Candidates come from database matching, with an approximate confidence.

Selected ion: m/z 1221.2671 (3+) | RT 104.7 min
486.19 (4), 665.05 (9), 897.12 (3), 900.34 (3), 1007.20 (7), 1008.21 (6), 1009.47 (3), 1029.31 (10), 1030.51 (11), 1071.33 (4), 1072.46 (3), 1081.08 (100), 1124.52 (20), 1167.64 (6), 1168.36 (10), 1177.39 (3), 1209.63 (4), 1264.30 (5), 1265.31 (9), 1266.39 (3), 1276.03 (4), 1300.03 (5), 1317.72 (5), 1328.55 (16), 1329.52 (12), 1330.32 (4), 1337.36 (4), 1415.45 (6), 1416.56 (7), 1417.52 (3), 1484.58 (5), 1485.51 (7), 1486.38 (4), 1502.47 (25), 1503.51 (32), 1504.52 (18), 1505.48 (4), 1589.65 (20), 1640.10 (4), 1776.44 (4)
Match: (+229.16)-AQQTELEWISSPPSGWEEISGLDENYTPIR
How sure: 90%
Competing matches: n/a
Modifications: a TMT 6/10/11-plex tag on the N-terminus | Molecular formula: C160[13C]4H246N39[15N]O55 | Monoisotopic mass: 3660.7787 Da | Bond coverage: 8 of 29 | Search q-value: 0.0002 | Taxon: Mus musculus
Fragment matches:
486.19 4 y4
665.05 9 ?
897.12 3 ?
900.34 3 b6
1007.20 7 y8
1008.21 6 ?
1009.47 3 ?
1029.31 10 b7
1030.51 11 ?
1071.33 4 y19-H2O++
1072.46 3 ?
1081.08 100 ?
1124.52 20 y20++
1167.64 6 y21++
1168.36 10 ?
1177.39 3 y10
1209.63 4 ?
1264.30 5 y11
1265.31 9 ?
1266.39 3 ?
1276.03 4 ?
1300.03 5 ?
1317.72 5 ?
1328.55 16 b9
1329.52 12 b9 M+1
1330.32 4 ?
1337.36 4 ?
1415.45 6 b10
1416.56 7 ?
1417.52 3 ?
1484.58 5 b11-H2O
1485.51 7 b11-NH3
1486.38 4 b11-NH3 M+1
1502.47 25 y26++ or b11
1503.51 32 ?
1504.52 18 ?
1505.48 4 ?
1589.65 20 ?
1640.10 4 ?
1776.44 4 ?

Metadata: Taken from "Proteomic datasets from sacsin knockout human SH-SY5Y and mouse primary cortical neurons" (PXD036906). Species sampled: Mus musculus. The protease used was trypsin. Spectra were acquired by CID fragmentation. Fragment masses are of low resolution, good to about 0.5 m/z.